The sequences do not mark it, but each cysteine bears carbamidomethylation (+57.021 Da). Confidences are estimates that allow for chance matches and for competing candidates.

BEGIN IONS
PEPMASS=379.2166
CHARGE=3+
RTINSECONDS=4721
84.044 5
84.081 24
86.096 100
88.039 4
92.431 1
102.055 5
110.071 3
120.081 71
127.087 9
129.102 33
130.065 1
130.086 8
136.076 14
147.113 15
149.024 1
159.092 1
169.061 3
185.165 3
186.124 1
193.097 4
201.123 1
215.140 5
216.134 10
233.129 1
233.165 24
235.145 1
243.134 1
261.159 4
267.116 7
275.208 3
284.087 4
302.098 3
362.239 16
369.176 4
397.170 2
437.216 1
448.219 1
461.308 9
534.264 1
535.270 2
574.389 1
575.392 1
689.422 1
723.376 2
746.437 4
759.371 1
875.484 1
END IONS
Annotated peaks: y1+ +K 147.113; y2+ +K 275.208; y3+ +S 362.239; y4+ +V 461.308; y5+ +L 574.389; y6+ +D 689.422; y7+ +G 746.437; y8+ +E 875.484; b2+ +FI 261.159; y1-H2O+ 129.102; y1-NH3+ 130.086; a2+ 233.165; int(IE-CO) 215.140; int(SK) 216.134; int(IE) 243.134; int(EGD-H2O) 284.087; int(EGD) 302.098; immonium E-H2O 84.044; immonium K-NH3 84.081; immonium L/I 86.096; immonium D 88.039; immonium E 102.055; immonium F 120.081
Potential peptides:
  FIEGDLVSKK, 99%
Modified residues: none | Calculated monoisotopic mass: 1134.6285 Da | Intensity explained: 83% | Backbone bonds with an ion: 8 of 9 | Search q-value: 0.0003 | Protein match: Bifunctional DNA-directed RNA polymerase subunit beta-beta' (rpoBC, O25806) | Position in protein: 2784-2793 | Protein's organism: Helicobacter pylori | Observed mass: 1134.628 Da

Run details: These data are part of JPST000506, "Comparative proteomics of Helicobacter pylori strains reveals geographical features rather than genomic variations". Experimental condition: organism: Helicobacter pylori. Proteins were cut into peptides with trypsin.